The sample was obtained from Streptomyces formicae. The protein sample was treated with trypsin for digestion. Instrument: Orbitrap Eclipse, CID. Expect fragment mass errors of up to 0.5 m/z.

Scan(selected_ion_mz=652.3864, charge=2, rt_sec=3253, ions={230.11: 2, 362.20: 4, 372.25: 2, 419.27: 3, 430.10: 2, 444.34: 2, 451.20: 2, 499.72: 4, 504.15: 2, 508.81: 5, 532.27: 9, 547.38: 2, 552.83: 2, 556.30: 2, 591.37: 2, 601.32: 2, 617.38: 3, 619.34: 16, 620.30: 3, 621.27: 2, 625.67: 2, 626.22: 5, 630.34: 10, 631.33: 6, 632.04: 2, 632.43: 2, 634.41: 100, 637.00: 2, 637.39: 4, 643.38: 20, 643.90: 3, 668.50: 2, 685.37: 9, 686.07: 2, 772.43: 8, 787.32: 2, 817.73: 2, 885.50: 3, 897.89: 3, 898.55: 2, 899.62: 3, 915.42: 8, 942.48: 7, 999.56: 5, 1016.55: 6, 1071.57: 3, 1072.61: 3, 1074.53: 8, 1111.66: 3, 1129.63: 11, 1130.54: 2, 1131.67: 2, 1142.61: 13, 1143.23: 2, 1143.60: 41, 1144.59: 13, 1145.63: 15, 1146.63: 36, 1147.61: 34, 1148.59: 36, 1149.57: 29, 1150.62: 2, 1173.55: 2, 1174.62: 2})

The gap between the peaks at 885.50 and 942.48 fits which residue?
Peak-to-peak difference 56.98; matches glycine (G), residue mass 57.02.

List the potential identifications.
[TMTpro]-GGLSPAQTLR
Match probability: 99%

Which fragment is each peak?
y6 685.37, y7 772.43, y8 885.50, y9 942.48, b1 362.20, b2 419.27, b3 532.27, b4 619.34, b7 915.42, b8 1016.55, b9 1129.63, b4-H2O 601.32, b7-NH3 898.55, b8-NH3 999.56, b9-H2O 1111.66, precursor-H2O²⁺ 643.38, b4 13C 620.30, b9 13C 1130.54

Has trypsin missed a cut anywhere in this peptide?
The peptide contains none.

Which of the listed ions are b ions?
b1, b2, b3, b4, b7, b8 and b9.

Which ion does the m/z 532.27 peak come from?
m/z 532.27 corresponds to b3, i.e. the first 3 residues (GGL), charge 1+.